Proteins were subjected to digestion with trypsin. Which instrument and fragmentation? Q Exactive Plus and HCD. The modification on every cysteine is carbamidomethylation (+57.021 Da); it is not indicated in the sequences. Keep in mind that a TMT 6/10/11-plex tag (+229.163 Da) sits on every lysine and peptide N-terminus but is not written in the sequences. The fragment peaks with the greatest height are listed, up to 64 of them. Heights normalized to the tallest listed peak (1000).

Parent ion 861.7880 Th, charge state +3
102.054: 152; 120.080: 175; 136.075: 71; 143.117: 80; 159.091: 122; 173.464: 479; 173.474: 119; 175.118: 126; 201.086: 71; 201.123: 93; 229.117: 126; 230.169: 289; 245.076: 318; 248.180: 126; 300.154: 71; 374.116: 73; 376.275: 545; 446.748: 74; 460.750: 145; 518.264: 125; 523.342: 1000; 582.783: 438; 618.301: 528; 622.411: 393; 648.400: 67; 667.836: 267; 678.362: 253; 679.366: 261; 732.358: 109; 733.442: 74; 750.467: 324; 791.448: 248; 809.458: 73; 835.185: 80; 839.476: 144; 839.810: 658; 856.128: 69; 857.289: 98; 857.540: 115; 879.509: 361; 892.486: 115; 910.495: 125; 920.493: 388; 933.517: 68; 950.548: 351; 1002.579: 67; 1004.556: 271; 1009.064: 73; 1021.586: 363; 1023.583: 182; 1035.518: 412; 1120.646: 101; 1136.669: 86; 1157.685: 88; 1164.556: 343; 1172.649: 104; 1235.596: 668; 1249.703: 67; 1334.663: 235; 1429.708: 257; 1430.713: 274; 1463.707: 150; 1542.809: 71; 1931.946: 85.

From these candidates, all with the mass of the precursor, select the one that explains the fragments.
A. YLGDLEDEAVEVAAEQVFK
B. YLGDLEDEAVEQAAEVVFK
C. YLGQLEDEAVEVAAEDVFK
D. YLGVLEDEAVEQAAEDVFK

Option A. b and y ions matched: 17 for A, 13 for B, 4 for C and 3 for D.

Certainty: confident
Labelled peaks:
376.275	y1
523.342	y2
622.411	y3
750.467	y4
879.509	y5
950.548	y6
1021.586	y7
1120.646	y8
1249.703	y9
678.362	b4
791.448	b5
920.493	b6
1035.518	b7
1164.556	b8
1235.596	b9
1334.663	b10
1463.707	b11
733.442	y4-NH3
933.517	y6-NH3
1004.556	y7-NH3
201.086	EA internal
201.123	DL-CO internal
229.117	DL internal
245.076	ED internal
300.154	EAV internal
374.116	EDE internal
102.054	imm. E
120.080	imm. F
136.075	imm. Y
230.169	whole tag